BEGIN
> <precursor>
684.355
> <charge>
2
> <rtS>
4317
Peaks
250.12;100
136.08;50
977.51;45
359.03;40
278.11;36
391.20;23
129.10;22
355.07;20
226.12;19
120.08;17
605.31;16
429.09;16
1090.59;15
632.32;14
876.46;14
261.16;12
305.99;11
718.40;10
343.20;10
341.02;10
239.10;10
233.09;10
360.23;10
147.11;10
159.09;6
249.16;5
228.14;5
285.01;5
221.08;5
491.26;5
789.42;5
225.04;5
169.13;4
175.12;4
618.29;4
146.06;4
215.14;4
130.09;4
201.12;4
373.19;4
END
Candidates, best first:
#1 NYITSAINMVNK (0.99)
Molecular formula: C59H98N16O19S
Matched intensity: 65%
Bond coverage: 10 of 11
Protein: TPR repeat-containing protein (CD630_14380, Q18BV6)
Position in protein: 85-96
Taxon: Clostridioides difficile
Ions assigned:
  129.10 y1-H2O
  130.09 y1-NH3
  136.08 imm. Y
  147.11 y1
  215.14 int IT
  228.14 int IN
  250.12 a2
  261.16 y2
  278.11 b2
  343.20 y3-NH3
  360.23 y3
  373.19 b3-H2O
  391.20 b3
  491.26 y4
  605.31 y5
  718.40 y6
  789.42 y7
  876.46 y8
  977.51 y9
  1090.59 y10

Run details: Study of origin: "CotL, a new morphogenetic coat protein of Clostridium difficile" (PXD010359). The sample analysed here came from Clostridioides difficile 630. Recorded for this sample: strain: 630; material: spores; extract: total spore proteins, urea 8 M. enzyme=trypsin. The fragmentation method was HCD, and the measurements were made on Q Exactive HF.